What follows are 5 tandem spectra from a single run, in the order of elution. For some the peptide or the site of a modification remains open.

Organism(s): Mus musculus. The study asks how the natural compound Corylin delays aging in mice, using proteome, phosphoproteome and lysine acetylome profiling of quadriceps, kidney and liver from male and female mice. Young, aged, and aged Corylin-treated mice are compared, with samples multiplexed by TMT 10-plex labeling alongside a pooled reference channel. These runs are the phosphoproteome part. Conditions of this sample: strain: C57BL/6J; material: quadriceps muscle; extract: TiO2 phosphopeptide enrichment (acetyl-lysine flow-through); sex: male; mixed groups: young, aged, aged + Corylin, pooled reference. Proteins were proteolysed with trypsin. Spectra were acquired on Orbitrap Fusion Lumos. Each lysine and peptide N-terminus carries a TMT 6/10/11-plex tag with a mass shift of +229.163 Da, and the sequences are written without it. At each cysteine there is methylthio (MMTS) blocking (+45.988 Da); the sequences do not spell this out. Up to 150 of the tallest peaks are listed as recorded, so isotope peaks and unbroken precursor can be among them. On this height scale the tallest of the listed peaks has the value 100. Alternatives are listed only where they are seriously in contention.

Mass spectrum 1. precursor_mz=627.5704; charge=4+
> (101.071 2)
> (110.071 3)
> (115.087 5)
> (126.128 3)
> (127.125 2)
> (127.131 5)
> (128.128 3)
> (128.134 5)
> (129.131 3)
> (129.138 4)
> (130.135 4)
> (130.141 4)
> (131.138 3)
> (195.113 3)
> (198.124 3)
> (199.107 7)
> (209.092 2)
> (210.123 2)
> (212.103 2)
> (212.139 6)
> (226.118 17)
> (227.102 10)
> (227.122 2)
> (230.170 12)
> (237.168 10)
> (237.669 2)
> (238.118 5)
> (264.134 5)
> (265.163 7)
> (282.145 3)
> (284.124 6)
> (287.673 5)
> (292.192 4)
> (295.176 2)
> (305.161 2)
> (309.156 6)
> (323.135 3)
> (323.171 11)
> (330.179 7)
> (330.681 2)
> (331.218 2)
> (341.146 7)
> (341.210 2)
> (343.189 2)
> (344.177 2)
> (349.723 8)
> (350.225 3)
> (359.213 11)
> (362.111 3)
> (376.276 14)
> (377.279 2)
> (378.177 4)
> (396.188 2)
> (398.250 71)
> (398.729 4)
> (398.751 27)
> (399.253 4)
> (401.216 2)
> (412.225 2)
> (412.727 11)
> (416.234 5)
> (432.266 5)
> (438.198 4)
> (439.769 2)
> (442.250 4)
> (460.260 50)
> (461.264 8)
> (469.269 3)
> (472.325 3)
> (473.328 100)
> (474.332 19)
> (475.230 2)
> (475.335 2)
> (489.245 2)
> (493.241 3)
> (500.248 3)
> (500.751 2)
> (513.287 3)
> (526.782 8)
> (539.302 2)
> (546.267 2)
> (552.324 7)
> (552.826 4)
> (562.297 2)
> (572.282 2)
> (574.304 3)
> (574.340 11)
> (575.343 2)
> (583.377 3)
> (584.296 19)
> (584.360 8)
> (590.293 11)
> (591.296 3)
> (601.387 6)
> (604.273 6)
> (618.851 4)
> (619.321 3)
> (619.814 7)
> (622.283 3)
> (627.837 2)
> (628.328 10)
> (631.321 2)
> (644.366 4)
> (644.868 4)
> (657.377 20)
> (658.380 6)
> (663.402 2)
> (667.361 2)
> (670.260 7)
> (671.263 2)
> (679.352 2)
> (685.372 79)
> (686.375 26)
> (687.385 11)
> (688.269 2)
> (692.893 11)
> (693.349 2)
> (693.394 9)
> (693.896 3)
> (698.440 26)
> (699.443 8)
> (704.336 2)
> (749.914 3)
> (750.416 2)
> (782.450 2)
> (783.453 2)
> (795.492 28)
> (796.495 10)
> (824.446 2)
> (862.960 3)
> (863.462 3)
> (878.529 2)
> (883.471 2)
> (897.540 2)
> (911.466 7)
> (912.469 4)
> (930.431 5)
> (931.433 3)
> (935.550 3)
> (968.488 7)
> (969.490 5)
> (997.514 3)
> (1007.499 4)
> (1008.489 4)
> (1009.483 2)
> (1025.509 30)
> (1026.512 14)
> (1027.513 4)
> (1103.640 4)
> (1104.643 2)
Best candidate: ETPQPEGGPPSPAGT(+79.97)PPQPK (highly likely, 85%) or ETPQPEGGPPS(+79.97)PAGTPPQPK (less likely, 15%)
Annotation (top candidate): Imm-Q = 101.071, tag reporter = 126.128, tag reporter = 127.125, tag reporter = 127.131, tag reporter = 128.128, tag reporter = 128.134, tag reporter = 129.131, tag reporter = 129.138, tag reporter = 130.135, tag reporter = 130.141, tag reporter = 131.138, internal PP = 195.113, internal PQ-CO = 198.124, internal TP = 199.107, internal PE-H2O = 209.092, internal GGP = 212.103, internal PQ = 226.118, internal PE = 227.102, internal PQ M+1 = 227.122, intact tag = 230.170, y2++ = 237.168, y2++ M+1 = 237.669, internal PPS-H2O = 264.134, internal PPS = 282.145, internal PEG = 284.124, internal GGPP = 309.156, internal PQP = 323.171, a1 = 331.218, internal PEGG = 341.146, y4-NH3++ = 341.210, y4++ = 349.723, y4++ M+1 = 350.225, b1 = 359.213, y1 = 376.276, y1 M+1 = 377.279, y5++ = 398.250, y5++ M+1 = 398.751, y5++ M+2 = 399.253, a2 = 432.266, internal PEGGP = 438.198, y6-H3PO4++ = 439.769, b2-H2O = 442.250, b2 = 460.260, b2 M+1 = 461.264, y2 = 473.328, y2 M+1 = 474.332, y2 M+2 = 475.335, b3-H2O = 539.302, y9-H3PO4++ = 552.324, y9-H3PO4++ M+1 = 552.826, y3-H2O = 583.377, y3-NH3 = 584.360, y3 = 601.387, y11-H3PO4++ = 644.366, y11-H3PO4++ M+1 = 644.868, a4 = 657.377, a4 M+1 = 658.380, b4-H2O = 667.361, b4 = 685.372, b4 M+1 = 686.375, y12-H3PO4++ = 692.893, y11++ = 693.349, y12-H3PO4++ M+1 = 693.394, y12-H3PO4++ M+2 = 693.896, y4 = 698.440, y4 M+1 = 699.443, y14-H3PO4++ = 749.914, y14-H3PO4++ M+1 = 750.416, y5 = 795.492, y5 M+1 = 796.495, y16-H3PO4++ = 862.960, y16-H3PO4++ M+1 = 863.462, y6-H3PO4 = 878.529, a6 = 883.471, b6 = 911.466, b6 M+1 = 912.469, y7-H3PO4 = 935.550, b7 = 968.488, b7 M+1 = 969.490, a8 = 997.514, b8-H2O = 1007.499, b8-NH3 = 1008.489, b8 = 1025.509, b8 M+1 = 1026.512, b8 M+2 = 1027.513, y9-H3PO4 = 1103.640, y9-H3PO4 M+1 = 1104.643

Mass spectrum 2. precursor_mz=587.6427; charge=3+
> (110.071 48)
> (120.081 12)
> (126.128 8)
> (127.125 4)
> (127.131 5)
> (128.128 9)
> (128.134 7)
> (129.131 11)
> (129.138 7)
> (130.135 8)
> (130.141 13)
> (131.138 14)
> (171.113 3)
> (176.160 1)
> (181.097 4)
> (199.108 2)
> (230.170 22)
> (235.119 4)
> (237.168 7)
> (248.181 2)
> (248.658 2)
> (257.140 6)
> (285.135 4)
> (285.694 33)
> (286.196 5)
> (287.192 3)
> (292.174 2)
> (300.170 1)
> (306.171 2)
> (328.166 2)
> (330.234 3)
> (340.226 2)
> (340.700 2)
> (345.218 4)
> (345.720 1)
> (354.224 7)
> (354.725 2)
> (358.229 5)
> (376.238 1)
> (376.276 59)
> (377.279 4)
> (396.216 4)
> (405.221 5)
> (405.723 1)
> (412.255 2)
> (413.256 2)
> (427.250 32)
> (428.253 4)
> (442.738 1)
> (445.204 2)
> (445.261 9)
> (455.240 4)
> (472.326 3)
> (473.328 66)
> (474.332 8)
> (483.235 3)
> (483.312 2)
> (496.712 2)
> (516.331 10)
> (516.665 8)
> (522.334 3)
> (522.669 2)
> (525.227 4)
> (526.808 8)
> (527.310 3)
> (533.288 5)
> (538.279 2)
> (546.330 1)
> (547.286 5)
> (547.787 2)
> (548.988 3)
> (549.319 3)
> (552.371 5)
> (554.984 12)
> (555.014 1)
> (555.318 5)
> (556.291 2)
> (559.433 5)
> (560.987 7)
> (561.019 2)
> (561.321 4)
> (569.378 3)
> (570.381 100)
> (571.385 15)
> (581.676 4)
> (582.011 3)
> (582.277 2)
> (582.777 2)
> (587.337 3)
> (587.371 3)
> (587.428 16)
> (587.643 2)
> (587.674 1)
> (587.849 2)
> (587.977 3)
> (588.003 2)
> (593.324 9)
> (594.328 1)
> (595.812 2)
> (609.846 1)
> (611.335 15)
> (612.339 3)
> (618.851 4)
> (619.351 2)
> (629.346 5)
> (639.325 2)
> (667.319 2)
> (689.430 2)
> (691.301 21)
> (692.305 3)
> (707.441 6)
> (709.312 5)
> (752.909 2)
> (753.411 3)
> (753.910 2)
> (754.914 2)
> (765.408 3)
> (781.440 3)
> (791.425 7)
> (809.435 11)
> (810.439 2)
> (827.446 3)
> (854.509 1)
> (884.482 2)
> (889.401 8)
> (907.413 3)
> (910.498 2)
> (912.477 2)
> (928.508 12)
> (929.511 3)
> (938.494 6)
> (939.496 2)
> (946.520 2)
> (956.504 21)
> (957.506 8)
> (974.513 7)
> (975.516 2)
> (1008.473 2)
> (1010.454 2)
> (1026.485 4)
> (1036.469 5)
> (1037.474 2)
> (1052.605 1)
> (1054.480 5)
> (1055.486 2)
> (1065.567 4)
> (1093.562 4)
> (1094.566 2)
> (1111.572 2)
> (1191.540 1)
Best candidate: GAS(+79.97)PSPTFHPPK (highly likely, 95%)
Annotation: Imm-H = 110.071, Imm-F = 120.081, tag reporter = 126.128, tag reporter = 127.125, tag reporter = 127.131, tag reporter = 128.128, tag reporter = 128.134, tag reporter = 129.131, tag reporter = 129.138, tag reporter = 130.135, tag reporter = 130.141, tag reporter = 131.138, internal PT-CO = 171.113, internal PT-H2O = 181.097, internal PT = 199.108, intact tag = 230.170, internal HP = 235.119, y2++ = 237.168, internal FH-CO = 257.140, internal FH = 285.135, y3++ = 285.694, y3++ M+1 = 286.196, b1 = 287.192, a2 = 330.234, y4++ = 354.224, y4++ M+1 = 354.725, b2 = 358.229, y1 = 376.276, y1 M+1 = 377.279, b3-H3PO4 = 427.250, b3-H3PO4 M+1 = 428.253, y2 = 473.328, y2 M+1 = 474.332, internal PTFH = 483.235, b3 = 525.227, y7++ = 526.808, y7++ M+1 = 527.310, b9-H3PO4++ = 547.286, b9-H3PO4++ M+1 = 547.787, y3-H2O = 552.371, p-H3PO4+++ = 554.984, p-H3PO4+++ M+1 = 555.318, y3 = 570.381, y3 M+1 = 571.385, p+++ = 587.643, p+++ M+1 = 587.977, b10-H3PO4++ = 595.812, y9-H2O++ = 609.846, b5-H3PO4 = 611.335, b5-H3PO4 M+1 = 612.339, y9++ = 618.851, y9++ M+1 = 619.351, internal PSPTFH = 667.319, y4-H2O = 689.430, b5-H2O = 691.301, b5-H2O M+1 = 692.305, y4 = 707.441, b5 = 709.312, b7-H3PO4 = 809.435, b7-H3PO4 M+1 = 810.439, y5 = 854.509, b7-H2O = 889.401, b7 = 907.413, b8-H3PO4 = 956.504, b8-H3PO4 M+1 = 957.506, a8 = 1026.485, b8-H2O = 1036.469, b8-H2O M+1 = 1037.474, y7 = 1052.605, b8 = 1054.480, b8 M+1 = 1055.486, b9-H3PO4 = 1093.562, b9-H3PO4 M+1 = 1094.566, b9 = 1191.540

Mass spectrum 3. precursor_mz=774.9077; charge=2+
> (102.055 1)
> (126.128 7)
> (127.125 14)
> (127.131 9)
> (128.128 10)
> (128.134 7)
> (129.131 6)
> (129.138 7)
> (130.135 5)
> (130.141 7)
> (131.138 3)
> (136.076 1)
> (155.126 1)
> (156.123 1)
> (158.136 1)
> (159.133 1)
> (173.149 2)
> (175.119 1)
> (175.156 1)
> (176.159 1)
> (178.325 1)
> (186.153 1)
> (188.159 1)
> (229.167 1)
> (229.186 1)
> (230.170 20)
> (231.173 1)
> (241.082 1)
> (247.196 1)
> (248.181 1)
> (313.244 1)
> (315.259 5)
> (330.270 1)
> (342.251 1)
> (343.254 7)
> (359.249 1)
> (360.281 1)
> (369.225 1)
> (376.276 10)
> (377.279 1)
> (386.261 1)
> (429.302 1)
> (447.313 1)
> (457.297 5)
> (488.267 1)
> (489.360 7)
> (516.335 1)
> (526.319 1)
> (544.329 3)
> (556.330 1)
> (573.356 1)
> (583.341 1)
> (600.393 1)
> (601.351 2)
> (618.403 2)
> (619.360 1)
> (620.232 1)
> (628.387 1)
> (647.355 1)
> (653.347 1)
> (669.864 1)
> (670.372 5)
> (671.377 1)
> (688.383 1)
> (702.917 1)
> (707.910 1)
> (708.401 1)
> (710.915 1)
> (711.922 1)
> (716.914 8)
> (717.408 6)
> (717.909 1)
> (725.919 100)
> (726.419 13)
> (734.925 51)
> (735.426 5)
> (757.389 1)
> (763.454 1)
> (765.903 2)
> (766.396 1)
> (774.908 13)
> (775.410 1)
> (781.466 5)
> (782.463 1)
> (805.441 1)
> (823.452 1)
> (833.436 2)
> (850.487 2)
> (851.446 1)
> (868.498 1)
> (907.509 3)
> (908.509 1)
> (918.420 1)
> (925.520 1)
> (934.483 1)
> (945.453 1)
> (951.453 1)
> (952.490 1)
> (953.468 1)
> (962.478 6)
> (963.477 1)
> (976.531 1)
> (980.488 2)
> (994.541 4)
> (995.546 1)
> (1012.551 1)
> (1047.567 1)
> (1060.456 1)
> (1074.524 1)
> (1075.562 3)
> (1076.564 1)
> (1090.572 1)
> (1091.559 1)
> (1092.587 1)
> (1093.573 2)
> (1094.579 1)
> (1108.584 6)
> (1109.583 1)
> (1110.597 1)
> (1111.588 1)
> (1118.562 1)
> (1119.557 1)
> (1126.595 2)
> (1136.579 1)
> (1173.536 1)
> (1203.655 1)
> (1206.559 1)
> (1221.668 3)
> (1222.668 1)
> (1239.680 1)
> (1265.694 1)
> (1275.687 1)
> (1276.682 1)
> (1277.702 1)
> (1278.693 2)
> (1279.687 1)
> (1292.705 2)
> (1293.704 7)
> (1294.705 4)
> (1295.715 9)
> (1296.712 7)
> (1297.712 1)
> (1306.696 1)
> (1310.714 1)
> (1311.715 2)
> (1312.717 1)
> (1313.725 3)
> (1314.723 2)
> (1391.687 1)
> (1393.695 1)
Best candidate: LNSGS(+79.97)YELK (almost certain, 99%)
Annotation: Imm-E = 102.055, tag reporter = 126.128, tag reporter = 127.125, tag reporter = 127.131, tag reporter = 128.128, tag reporter = 128.134, tag reporter = 129.131, tag reporter = 129.138, tag reporter = 130.135, tag reporter = 130.141, tag reporter = 131.138, Imm-Y = 136.076, intact tag = 230.170, intact tag M+1 = 231.173, a1 = 315.259, b1 = 343.254, y1-NH3 = 359.249, y1 = 376.276, y1 M+1 = 377.279, a2 = 429.302, b2 = 457.297, y2 = 489.360, a3 = 516.335, b3-H2O = 526.319, b3 = 544.329, a4 = 573.356, b4-H2O = 583.341, y3-H2O = 600.393, b4 = 601.351, y3 = 618.403, b5-H3PO4 = 670.372, b5-H3PO4 M+1 = 671.377, p-H3PO4++ = 725.919, p-H3PO4++ M+1 = 726.419, y4-H2O = 763.454, p-H2O++ = 765.903, p++ = 774.908, p++ M+1 = 775.410, y4 = 781.466, y4 M+1 = 782.463, b6-H3PO4 = 833.436, y5-H3PO4 = 850.487, y6-H3PO4 = 907.509, y6-H3PO4 M+1 = 908.509, b7-H3PO4 = 962.478, b7-H3PO4 M+1 = 963.477, y7-H3PO4 = 994.541, y7-H3PO4 M+1 = 995.546, b7 = 1060.456, b8-H3PO4 = 1075.562, b8-H3PO4 M+1 = 1076.564, y8-H3PO4 = 1108.584, y8-H3PO4 M+1 = 1109.583, y8-H3PO4 M+2 = 1110.597, b8 = 1173.536, y8 = 1206.559

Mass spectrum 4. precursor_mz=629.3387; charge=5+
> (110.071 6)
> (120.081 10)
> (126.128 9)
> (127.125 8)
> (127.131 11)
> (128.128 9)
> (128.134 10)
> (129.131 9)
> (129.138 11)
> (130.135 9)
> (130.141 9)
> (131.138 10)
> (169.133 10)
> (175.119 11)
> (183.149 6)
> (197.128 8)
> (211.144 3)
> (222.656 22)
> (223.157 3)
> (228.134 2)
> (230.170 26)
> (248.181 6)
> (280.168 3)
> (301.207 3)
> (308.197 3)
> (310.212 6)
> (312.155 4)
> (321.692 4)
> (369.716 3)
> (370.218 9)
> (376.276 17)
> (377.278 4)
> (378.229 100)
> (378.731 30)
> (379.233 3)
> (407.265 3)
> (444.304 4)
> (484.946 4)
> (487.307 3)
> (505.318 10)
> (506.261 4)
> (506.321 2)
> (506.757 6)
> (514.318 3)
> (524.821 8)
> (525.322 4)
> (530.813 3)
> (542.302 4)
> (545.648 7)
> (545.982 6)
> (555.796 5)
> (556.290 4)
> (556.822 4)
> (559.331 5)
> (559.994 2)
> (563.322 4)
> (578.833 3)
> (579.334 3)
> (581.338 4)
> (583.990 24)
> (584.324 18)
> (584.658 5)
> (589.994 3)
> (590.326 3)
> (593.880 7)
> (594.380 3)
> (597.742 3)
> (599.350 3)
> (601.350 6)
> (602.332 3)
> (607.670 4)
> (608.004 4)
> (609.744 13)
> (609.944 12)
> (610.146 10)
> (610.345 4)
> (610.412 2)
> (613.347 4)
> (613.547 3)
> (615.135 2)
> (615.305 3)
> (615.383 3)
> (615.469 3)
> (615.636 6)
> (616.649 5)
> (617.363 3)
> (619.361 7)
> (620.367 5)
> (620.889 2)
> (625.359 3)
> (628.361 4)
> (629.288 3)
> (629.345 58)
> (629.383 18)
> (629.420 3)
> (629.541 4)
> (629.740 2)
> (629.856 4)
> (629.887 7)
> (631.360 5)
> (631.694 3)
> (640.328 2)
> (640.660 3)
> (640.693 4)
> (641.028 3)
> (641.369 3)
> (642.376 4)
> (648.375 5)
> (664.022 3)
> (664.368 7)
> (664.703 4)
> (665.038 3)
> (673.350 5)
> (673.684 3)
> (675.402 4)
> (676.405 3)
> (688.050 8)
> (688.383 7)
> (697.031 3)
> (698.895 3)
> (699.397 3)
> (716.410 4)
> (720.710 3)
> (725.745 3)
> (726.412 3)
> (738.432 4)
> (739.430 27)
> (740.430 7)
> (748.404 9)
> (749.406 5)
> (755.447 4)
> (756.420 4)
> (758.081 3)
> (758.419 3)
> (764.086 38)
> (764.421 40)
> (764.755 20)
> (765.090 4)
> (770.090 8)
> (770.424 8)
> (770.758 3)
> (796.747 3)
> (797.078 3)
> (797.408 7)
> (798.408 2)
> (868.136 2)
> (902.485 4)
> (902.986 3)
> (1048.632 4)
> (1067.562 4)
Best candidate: AVNNAGISRPS(+79.97)RISDAVAALDPVDLRR (about even, 50%) or AVNNAGISRPSRIS(+79.97)DAVAALDPVDLRR (about even, 40%) or AVNNAGIS(+79.97)RPSRISDAVAALDPVDLRR (less likely, 10%)
Annotation (top candidate): tag reporter = 126.128, tag reporter = 127.125, tag reporter = 127.131, tag reporter = 128.128, tag reporter = 128.134, tag reporter = 129.131, tag reporter = 129.138, tag reporter = 130.135, tag reporter = 130.141, tag reporter = 131.138, y1 = 175.119, y3++ = 222.656, y3++ M+1 = 223.157, intact tag = 230.170, y4++ = 280.168, b1 = 301.207, internal DPV = 312.155, y6-NH3++ = 369.716, y6++ = 378.229, y6++ M+1 = 378.731, y6++ M+2 = 379.233, y3 = 444.304, b3 = 514.318, y4-NH3 = 542.302, b9++ = 556.822, y4 = 559.331, y10++ = 563.322, internal PVDLR = 581.338, p-H3PO4^5 = 609.744, p-H3PO4^5 M+1 = 609.944, p-H3PO4^5 M+2 = 610.146, b4-H2O = 610.345, b15+++ = 616.649, b16+++ = 640.328, b16+++ M+1 = 640.660, y12++ = 648.375, b17+++ = 673.350, b17+++ M+1 = 673.684, b18+++ = 697.031, b19+++ = 720.710, y6-NH3 = 738.432, y6 = 755.447, b6 = 756.420, b21+++ = 796.747, b21+++ M+1 = 797.078, b21+++ M+2 = 797.408

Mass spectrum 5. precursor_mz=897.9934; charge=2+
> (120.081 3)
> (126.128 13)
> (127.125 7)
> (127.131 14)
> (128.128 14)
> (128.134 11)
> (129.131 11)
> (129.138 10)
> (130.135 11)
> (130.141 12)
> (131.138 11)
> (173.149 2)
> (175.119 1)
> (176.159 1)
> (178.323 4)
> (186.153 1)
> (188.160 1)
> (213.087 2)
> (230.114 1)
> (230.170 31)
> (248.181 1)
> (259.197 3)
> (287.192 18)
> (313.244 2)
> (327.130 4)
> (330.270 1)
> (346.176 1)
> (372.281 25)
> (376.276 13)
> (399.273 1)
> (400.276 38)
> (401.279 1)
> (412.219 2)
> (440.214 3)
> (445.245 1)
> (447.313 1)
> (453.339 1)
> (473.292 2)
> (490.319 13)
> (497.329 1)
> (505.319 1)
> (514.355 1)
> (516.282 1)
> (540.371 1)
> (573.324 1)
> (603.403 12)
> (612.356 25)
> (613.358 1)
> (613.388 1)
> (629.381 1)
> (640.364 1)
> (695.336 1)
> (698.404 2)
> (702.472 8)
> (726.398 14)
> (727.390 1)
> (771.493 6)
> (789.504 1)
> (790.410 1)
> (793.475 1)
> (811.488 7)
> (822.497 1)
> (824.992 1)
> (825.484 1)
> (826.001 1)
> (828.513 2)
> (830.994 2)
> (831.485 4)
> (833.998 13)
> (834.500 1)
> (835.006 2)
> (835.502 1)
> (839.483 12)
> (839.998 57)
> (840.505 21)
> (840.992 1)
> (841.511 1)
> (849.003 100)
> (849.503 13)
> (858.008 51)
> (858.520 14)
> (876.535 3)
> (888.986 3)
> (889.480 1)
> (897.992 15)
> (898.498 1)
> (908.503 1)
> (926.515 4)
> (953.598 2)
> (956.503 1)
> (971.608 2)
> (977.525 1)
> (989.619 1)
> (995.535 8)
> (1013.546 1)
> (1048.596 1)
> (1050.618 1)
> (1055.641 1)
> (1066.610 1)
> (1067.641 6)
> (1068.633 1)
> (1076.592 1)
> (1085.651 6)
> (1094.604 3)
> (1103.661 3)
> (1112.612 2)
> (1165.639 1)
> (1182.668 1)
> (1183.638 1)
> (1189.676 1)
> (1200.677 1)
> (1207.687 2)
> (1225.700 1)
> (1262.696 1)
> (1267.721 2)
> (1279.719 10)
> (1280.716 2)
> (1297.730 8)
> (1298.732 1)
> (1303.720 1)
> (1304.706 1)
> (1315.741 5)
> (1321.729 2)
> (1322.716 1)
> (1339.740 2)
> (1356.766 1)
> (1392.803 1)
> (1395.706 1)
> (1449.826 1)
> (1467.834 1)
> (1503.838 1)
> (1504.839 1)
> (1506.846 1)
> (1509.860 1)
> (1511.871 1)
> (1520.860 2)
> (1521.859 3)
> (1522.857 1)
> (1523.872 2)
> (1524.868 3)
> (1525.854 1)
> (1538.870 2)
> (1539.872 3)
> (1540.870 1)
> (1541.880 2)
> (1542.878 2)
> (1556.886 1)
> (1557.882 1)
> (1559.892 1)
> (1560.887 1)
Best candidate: GLPDNISS(+79.97)VLNK (highly likely, 90%) or GLPDNIS(+79.97)SVLNK (less likely, 10%)
Annotation (top candidate): tag reporter = 126.128, tag reporter = 127.125, tag reporter = 127.131, tag reporter = 128.128, tag reporter = 128.134, tag reporter = 129.131, tag reporter = 129.138, tag reporter = 130.135, tag reporter = 130.141, tag reporter = 131.138, internal PD = 213.087, intact tag = 230.170, a1 = 259.197, b1 = 287.192, internal PDN = 327.130, a2 = 372.281, y1 = 376.276, b2 = 400.276, b2 M+1 = 401.279, internal LPDN = 440.214, y2-NH3 = 473.292, y2 = 490.319, b3 = 497.329, y3 = 603.403, b4 = 612.356, b4 M+1 = 613.358, a5 = 698.404, y4 = 702.472, b5 = 726.398, y5-H3PO4 = 771.493, a6 = 811.488, b6 = 839.483, p-H3PO4++ = 849.003, p-H3PO4++ M+1 = 849.503, p-H2O++ = 888.986, p++ = 897.992, p++ M+1 = 898.498, b7-H2O = 908.503, b7 = 926.515, y6 = 956.503, y7-H3PO4 = 971.608, b8-H3PO4 = 995.535, y8-H3PO4 = 1085.651, b9-H3PO4 = 1094.604, y8 = 1183.638, y9-H3PO4 = 1200.677, b10-H3PO4 = 1207.687, y10-H3PO4 = 1297.730, y10-H3PO4 M+1 = 1298.732, b11-H3PO4 = 1321.729, y10 = 1395.706